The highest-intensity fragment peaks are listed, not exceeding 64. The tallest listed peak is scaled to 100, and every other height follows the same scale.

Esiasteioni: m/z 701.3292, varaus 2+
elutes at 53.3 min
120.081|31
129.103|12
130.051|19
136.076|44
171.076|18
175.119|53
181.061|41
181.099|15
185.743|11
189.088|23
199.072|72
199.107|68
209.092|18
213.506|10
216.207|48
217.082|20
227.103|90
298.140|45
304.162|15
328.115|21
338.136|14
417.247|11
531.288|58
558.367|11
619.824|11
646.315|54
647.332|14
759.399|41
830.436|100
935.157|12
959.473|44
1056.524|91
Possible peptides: {"ESEPEALDNLER": "confident, 99%"}
Modified residues: none
Molecular formula: C57H92N16O25
Share of listed intensity explained: 73%
Bonds covered: 10 of 11
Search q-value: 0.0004
Taxon: Aspergillus fumigatus
Neutral mass: 1400.644 Da
Fragment assignments:
y1 175.119
a2 189.088
b2-H2O 199.072
internal EP-CO 199.107
internal EP-H2O 209.092
b2 217.082
internal EP 227.103
internal PEA 298.140
y2 304.162
b3-H2O 328.115
y3 417.247
y4 531.288
y5 646.315
y6 759.399
y7 830.436
y8 959.473
y9 1056.524

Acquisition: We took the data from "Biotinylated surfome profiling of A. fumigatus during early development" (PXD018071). Sample: Aspergillus fumigatus CEA10. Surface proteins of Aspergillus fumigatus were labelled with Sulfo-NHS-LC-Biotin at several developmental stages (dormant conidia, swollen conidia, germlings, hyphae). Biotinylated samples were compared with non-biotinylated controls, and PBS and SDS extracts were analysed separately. The sample: strain: CEA10; extract: SDS buffer extract. Protease used: trypsin. Acquired on Q Exactive HF.